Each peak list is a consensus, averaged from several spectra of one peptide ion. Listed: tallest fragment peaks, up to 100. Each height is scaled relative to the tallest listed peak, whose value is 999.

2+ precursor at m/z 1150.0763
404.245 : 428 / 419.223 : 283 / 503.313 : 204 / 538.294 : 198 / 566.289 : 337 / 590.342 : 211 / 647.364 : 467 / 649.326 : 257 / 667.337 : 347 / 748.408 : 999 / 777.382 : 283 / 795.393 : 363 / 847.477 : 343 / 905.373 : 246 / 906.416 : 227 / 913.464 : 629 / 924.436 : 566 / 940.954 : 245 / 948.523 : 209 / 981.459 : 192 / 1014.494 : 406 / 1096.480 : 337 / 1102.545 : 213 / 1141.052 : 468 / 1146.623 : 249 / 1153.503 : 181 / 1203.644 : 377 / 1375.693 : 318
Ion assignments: 404.25 is y4; 503.31 is y5; 590.34 is y6; 647.36 is y7; 748.41 is y8; 847.48 is y9; 948.52 is y10; 1146.62 is y12; 1203.64 is y13; 1375.69 is y15; 940.95 is y19(2+); 1014.49 is y20(2+); 419.22 is b4; 566.29 is b5; 667.34 is b6; 795.39 is b7; 924.44 is b8; 981.46 is b9; 1096.48 is b10; 1153.50 is b11; 649.33 is b6-H2O; 777.38 is b7-H2O; 906.42 is b8-H2O; 538.29 is a5; 1141.05 is p-H2O(2+)
Candidate peptides:
1) GTIFFTQEGDGPTTVTGSVSGLK, probability 99%
Molecular formula: C101H159N25O36
Monoisotopic mass: 2298.1380 Da
Share of listed intensity explained: 89%
Bond coverage: 16 of 22
Stretches of unproven order: G1-I3, P12-T13, S20-K23

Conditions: Sample species: Zea mays. Fragmented by CID.